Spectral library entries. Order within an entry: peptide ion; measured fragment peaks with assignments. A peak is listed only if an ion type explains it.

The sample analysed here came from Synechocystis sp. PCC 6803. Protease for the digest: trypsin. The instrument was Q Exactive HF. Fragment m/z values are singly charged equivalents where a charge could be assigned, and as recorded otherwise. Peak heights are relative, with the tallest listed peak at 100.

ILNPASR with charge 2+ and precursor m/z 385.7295
```text
1. 169.097;1 (PA internal)
2. 175.119;8 (y1)
3. 199.180;65 (a2)
4. 212.103;3 (NP internal)
5. 215.624;7 (y4²⁺)
6. 227.175;24 (b2)
7. 228.134;4 (LN internal)
8. 245.124;1 (y2-NH3)
9. 333.188;2 (y3)
10. 341.218;3 (b3)
11. 412.230;2 (y4-H2O)
12. 413.214;4 (y4-NH3)
13. 430.240;67 (y4)
14. 526.274;4 (y5-H2O)
15. 527.256;7 (y5-NH3)
16. 544.283;100 (y5)
17. 657.367;26 (y6)
```
Probability correct: 99%

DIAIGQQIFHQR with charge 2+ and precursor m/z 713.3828
```text
1. 101.071;3 (Imm-Q)
2. 157.133;6 (IA-CO internal)
3. 175.119;12 (y1)
4. 185.128;5 (IA internal)
5. 201.123;38 (a2)
6. 229.118;53 (b2)
7. 242.150;2 (QI internal)
8. 299.171;1 (IGQ internal)
9. 300.155;69 (b3)
10. 303.177;11 (y2)
11. 314.145;2 (GQQ internal)
12. 385.244;2 (a4)
13. 413.239;4 (b4)
14. 423.209;2 (y3-NH3)
15. 427.228;2 (IGQQ internal)
16. 440.236;15 (y3)
17. 507.266;2 (y8²⁺)
18. 587.304;23 (y4)
19. 700.389;13 (y5)
20. 726.376;2 (b7)
21. 811.423;1 (y6-NH3)
22. 828.447;22 (y6)
23. 956.504;13 (y7)
24. 996.498;9 (y8-NH3)
25. 1013.526;100 (y8)
26. 1126.610;21 (y9)
27. 1197.646;16 (y10)
```
Probability correct: 99%

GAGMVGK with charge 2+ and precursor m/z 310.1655
```text
1. 101.071;100 (a2)
2. 104.053;6 (Imm-M)
3. 129.066;50 (b2)
4. 129.102;17 (y1-H2O)
5. 130.086;5 (y1-NH3)
6. 147.113;15 (y1)
7. 161.074;8 (GM-CO internal)
8. 186.087;7 (b3)
9. 186.123;11 (y2-H2O)
10. 189.069;13 (GM internal)
11. 204.134;53 (y2)
12. 288.136;4 (GMV internal)
13. 301.161;2 (precursor-H2O²⁺)
14. 303.202;41 (y3)
15. 345.159;2 (GMVG internal)
16. 434.242;12 (y4)
17. 491.264;93 (y5)
```
Probability correct: 99%